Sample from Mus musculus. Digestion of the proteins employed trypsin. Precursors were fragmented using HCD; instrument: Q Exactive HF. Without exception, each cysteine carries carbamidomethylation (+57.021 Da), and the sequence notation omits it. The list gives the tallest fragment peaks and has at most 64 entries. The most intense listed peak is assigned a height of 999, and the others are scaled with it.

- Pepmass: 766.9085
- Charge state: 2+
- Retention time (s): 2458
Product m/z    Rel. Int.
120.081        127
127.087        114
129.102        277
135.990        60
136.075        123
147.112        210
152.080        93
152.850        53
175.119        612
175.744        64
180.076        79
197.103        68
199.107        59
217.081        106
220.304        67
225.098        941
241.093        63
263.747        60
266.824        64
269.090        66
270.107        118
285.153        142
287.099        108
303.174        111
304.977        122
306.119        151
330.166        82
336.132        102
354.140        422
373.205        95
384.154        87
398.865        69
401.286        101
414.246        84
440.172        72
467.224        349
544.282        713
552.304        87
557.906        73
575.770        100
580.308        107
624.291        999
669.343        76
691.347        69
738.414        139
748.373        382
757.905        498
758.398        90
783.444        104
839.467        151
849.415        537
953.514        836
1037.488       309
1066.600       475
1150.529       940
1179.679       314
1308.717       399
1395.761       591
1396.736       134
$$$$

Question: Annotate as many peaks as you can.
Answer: y1+ 175.119 | a2+ 197.103 | int SE 217.081 | b2+ 225.098 | int SEL 330.166 | b3-H2O+ 336.132 | b3+ 354.140 | y3+ 401.286 | b4+ 467.224 | b5+ 580.308 | parent-H2O++ 757.905 | parent-NH3++ 758.398 | y7+ 839.467 | y8+ 953.514 | y9+ 1066.600 | y10+ 1179.679 | y11+ 1308.717 | y12+ 1395.761

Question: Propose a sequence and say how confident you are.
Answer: HSELINTHAELLR (very strong)

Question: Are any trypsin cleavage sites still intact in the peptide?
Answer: No site was missed.

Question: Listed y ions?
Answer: y1, y3, y7, y8, y9, y10, y11 and y12.

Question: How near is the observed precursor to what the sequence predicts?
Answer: Compared with the calculated m/z (766.9126), the error amounts to -5.4 ppm.

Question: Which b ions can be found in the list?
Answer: b2, b3, b4 and b5.